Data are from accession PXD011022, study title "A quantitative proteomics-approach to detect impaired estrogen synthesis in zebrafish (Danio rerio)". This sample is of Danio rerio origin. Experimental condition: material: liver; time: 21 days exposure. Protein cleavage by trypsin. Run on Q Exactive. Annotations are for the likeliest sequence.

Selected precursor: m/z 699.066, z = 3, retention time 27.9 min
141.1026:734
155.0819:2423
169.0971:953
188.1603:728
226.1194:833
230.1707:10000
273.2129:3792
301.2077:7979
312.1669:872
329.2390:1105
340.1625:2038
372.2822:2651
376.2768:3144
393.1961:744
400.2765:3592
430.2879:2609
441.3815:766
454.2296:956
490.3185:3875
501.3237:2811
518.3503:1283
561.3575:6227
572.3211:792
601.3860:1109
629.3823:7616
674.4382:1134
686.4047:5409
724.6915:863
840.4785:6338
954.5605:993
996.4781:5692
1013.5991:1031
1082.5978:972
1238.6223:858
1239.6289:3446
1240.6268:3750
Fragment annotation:
141.1026 → PA-CO internal
155.0819 → GP internal
169.0971 → PA internal
226.1194 → PAG internal
230.1707 → intact tag
329.2390 → b1
340.1625 → QGPG internal
376.2768 → y1
430.2879 → b2
490.3185 → y2
501.3237 → b3
561.3575 → y3
601.3860 → a4
629.3823 → b4
674.4382 → y4
686.4047 → b5
840.4785 → b7
1013.5991 → y8
1082.5978 → b9
Leading candidate: [TMT6plex]-VTAQGPGLEPAGNIANK[TMT6plex]
P(correct): 99%
Competing matches: none found
Mods: a TMT 6/10/11-plex tag on the N-terminus and a TMT 6/10/11-plex tag on K17; Theoretical neutral mass: 2094.1839 Da; Explained intensity: 60%; Bond coverage: 11 of 16; Source protein: Filamin-A isoform X1 (flna, A0A8M3AYA1); Protein positions: 386-402; Organism: Danio rerio; Precursor neutral mass: 2094.176 Da; Order not fixed by the main ion series: P6-G7, L8-E9, P10-N13